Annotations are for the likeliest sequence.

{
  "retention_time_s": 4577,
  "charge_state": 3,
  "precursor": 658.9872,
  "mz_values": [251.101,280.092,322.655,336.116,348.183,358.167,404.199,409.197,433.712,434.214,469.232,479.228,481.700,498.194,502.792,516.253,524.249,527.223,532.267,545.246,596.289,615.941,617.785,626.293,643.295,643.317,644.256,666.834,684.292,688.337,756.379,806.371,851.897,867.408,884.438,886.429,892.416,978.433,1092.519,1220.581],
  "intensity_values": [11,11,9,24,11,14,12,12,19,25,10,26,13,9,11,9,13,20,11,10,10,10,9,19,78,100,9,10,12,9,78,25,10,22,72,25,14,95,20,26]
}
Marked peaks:
409.197  y3
643.295  y5
756.379  y6
884.438  y7
643.317  b5
978.433  b8
666.834  b11^2
867.408  y7-NH3
434.214  y7-NH3^2
527.223  b4-NH3
626.293  b5-NH3
336.116  internal YDG
Call: KDNWVYDGIQIYAMMK (0.99)
PTMs: none
Chemical formula: C90H135N21O25S2
Monoisotopic mass: 1973.9379 Da
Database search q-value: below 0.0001
Neutral mass: 1973.940 Da
Order not shown by the fragments: K1-V5, Y6-G8, Y12-A13, M14-K16

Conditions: Sample from Flavobacterium johnsoniae. Sample details: medium: CYE medium. The digesting enzyme was trypsin. Tandem mass spectra were obtained on timsTOF Pro.